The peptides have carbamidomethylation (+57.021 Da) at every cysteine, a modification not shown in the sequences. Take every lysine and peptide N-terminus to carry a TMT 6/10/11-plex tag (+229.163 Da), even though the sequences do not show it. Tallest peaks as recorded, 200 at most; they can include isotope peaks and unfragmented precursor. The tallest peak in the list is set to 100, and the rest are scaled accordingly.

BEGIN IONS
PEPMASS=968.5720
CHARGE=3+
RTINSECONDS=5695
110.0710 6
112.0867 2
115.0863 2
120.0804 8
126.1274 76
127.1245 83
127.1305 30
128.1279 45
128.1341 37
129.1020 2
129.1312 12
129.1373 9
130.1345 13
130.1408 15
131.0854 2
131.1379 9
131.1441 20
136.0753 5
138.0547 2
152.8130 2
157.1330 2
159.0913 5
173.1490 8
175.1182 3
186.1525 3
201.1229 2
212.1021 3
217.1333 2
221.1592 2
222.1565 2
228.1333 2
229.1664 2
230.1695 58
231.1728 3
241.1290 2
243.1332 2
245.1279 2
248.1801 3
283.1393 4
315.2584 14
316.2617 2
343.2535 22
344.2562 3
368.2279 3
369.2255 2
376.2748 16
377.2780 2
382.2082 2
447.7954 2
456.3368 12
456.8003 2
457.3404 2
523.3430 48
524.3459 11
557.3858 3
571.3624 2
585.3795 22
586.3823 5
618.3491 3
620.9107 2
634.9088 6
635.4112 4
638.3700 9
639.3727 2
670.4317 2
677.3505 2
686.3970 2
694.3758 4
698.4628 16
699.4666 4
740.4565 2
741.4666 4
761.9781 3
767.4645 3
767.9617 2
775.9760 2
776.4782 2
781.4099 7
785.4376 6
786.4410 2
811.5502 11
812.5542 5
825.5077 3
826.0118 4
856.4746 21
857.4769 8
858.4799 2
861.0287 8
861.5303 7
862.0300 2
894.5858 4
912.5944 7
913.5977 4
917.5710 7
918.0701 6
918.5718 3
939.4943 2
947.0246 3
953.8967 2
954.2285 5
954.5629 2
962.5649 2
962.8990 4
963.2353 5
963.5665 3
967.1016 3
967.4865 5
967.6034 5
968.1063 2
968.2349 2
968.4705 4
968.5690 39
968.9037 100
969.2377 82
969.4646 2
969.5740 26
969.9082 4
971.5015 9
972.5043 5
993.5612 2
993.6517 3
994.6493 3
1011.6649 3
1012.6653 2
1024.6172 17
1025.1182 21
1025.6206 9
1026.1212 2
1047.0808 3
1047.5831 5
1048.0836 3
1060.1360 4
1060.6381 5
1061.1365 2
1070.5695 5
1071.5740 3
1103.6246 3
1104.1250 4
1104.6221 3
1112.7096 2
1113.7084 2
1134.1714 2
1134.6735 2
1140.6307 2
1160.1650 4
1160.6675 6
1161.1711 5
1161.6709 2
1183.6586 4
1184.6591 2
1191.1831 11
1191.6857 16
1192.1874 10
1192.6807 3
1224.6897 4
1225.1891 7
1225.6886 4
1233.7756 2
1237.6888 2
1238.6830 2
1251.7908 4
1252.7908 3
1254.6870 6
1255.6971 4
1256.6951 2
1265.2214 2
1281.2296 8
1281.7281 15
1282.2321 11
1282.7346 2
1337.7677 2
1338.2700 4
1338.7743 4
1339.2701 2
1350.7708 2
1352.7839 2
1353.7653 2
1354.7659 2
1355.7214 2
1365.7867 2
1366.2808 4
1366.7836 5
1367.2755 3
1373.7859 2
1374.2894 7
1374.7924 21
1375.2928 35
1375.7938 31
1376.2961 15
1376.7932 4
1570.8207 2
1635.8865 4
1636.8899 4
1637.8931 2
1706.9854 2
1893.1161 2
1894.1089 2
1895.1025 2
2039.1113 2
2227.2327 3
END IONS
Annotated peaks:
  376.27 y1 +K
  523.34 y2 +F
  638.37 y3 +D
  785.44 y4 +F
  856.47 y5 +A
  971.50 y6 +D
  1070.57 y7 +V
  1183.66 y8 +L
  1254.69 y9 +A
  1353.77 y10 +V
  1635.89 y13 +PNA
  947.02 y15²⁺ +TR
  1047.08 y17²⁺ +TV
  1103.62 y18²⁺ +L
  1160.17 y19²⁺ +L
  1224.69 y20²⁺ +E
  1281.23 y21²⁺ +L
  343.25 b1 +I
  456.34 b2 +L
  585.38 b3 +E
  698.46 b4 +L
  811.55 b5 +L
  912.59 b6 +T
  1011.66 b7 +V
  1112.71 b8 +T
  634.91 b9²⁺ +R
  740.46 b11²⁺ +PN
  775.98 b12²⁺ +A
  825.51 b13²⁺ +V
  861.03 b14²⁺ +A
  917.57 b15²⁺ +L
  1024.62 b17²⁺ +VD
  1060.14 b18²⁺ +A
  1191.18 b20²⁺ +FD
  894.59 b6-H2O
  993.65 b7-H2O
  1251.79 b9-NH3
  767.46 b12-NH3²⁺
  315.26 a1
  557.39 a3
  962.56 p-H2O³⁺
  962.90 p-NH3³⁺
  968.57 p³⁺
  201.12 internal TV
  212.10 internal PN
  243.13 internal LE
  283.14 internal PNA
  382.21 internal PNAV
  112.09 Imm-R-NH3
  120.08 Imm-F
  230.17 cleaved tag
  126.13 reporter ion
  127.12 reporter ion
  127.13 reporter ion
  128.13 reporter ion
  128.13 reporter ion
  129.13 reporter ion
  129.14 reporter ion
  130.13 reporter ion
  130.14 reporter ion
  131.14 reporter ion
  131.14 reporter ion
  231.17 cleaved tag M+1
  316.26 a1 M+1
  344.26 b1 M+1
  377.28 y1 M+1
  457.34 b2 M+1
  524.35 y2 M+1
  586.38 b3 M+1
  635.41 b9²⁺ M+1
  639.37 y3 M+1
  699.47 b4 M+1
  767.96 b12-NH3²⁺ M+1
  776.48 b12²⁺ M+1
  786.44 y4 M+1
  812.55 b5 M+1
  826.01 b13²⁺ M+1
  857.48 y5 M+1
  858.48 y5 M+2
  861.53 b14²⁺ M+1
  862.03 b14²⁺ M+2
  913.60 b6 M+1
  918.07 b15²⁺ M+1
  918.57 b15²⁺ M+2
  963.24 p-NH3³⁺ M+1
  963.57 p-NH3³⁺ M+2
  968.90 p³⁺ M+1
  969.24 p³⁺ M+2
  969.57 p³⁺ M+3
  972.50 y6 M+1
  994.65 b7-H2O M+1
  1012.67 b7 M+1
  1025.12 b17²⁺ M+1
  1025.62 b17²⁺ M+2
  1026.12 b17²⁺ M+3
  1047.58 y17²⁺ M+1
  1048.08 y17²⁺ M+2
  1060.64 b18²⁺ M+1
  1061.14 b18²⁺ M+2
  1071.57 y7 M+1
  1104.13 y18²⁺ M+1
  1104.62 y18²⁺ M+2
  1113.71 b8 M+1
  1160.67 y19²⁺ M+1
  1161.17 y19²⁺ M+2
  1161.67 y19²⁺ M+3
  1184.66 y8 M+1
  1191.69 b20²⁺ M+1
  1192.19 b20²⁺ M+2
  1192.68 b20²⁺ M+3
  1225.19 y20²⁺ M+1
  1225.69 y20²⁺ M+2
  1252.79 b9-NH3 M+1
  1255.70 y9 M+1
  1256.70 y9 M+2
  1281.73 y21²⁺ M+1
  1282.23 y21²⁺ M+2
  1282.73 y21²⁺ M+3
  1354.77 y10 M+1
  1636.89 y13 M+1
  1637.89 y13 M+2
Call: ILELLTVTRPNAVALVDAFDFK
Certainty: 99%
PTMs: only the fixed ones; Molecular formula: C130[13C]8H225N29[15N]2O36; Calculated mass: 2902.6938 Da; Precursor mass error: +0.1 ppm; Measured neutral mass: 2902.694 Da; Residues whose order the peaks leave open: P10-N11

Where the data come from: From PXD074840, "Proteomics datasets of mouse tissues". The sample comes from Mus musculus. Conditions of this sample: strain: C57BL/6N; sex: male and female mixed in TMT set. Proteolysis was carried out with trypsin. Fragment spectra were generated by HCD and measured on Orbitrap Exploris 240.